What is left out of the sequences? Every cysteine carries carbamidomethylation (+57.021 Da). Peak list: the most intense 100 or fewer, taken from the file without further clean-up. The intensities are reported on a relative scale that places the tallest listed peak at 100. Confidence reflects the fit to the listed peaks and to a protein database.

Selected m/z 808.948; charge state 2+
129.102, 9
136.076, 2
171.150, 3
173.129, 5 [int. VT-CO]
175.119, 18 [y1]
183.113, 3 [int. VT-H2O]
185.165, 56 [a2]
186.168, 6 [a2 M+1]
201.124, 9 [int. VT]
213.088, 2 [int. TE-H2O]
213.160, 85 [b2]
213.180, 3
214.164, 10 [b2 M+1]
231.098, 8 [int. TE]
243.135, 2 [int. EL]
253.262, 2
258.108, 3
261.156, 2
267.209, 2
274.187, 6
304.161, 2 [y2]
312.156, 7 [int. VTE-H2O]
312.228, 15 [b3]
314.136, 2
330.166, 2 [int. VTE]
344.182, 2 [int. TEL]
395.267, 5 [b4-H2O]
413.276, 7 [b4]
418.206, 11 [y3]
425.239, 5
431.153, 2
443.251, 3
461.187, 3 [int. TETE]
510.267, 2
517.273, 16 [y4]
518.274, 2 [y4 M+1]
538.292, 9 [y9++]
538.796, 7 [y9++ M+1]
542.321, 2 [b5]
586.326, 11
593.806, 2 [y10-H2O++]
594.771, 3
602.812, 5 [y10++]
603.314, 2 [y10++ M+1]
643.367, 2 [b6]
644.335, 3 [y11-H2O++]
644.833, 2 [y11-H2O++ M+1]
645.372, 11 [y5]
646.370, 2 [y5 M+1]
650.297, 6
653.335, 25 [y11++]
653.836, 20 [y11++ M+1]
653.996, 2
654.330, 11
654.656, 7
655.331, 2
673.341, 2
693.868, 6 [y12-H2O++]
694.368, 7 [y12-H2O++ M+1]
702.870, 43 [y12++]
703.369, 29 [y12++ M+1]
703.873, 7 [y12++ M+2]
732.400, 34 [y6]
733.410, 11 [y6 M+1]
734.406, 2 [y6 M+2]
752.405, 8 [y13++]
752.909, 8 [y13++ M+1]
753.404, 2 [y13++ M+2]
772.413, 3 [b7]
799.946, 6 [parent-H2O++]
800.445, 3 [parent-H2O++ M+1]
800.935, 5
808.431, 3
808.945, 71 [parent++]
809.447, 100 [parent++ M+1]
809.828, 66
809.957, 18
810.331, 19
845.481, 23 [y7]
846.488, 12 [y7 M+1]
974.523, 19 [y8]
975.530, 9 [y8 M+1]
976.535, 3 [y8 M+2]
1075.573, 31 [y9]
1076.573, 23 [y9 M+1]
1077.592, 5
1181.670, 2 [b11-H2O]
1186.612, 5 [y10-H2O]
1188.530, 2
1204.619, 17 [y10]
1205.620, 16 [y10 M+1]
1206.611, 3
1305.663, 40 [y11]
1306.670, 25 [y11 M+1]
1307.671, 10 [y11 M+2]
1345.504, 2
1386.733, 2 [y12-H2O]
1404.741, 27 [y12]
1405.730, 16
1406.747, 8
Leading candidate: IVVTETELSKVNER
Match probability: 0.99
Formula: C69H121N19O25
Monoisotopic mass: 1615.8781 Da
Matched intensity: 80%
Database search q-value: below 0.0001
Measured neutral mass: 1615.881 Da
Stretches of unproven order: none

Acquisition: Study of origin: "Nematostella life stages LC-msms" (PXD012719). Sample source (organism): Nematostella vectensis. Digested with trypsin. Fragmentation by HCD; spectra measured on Q Exactive.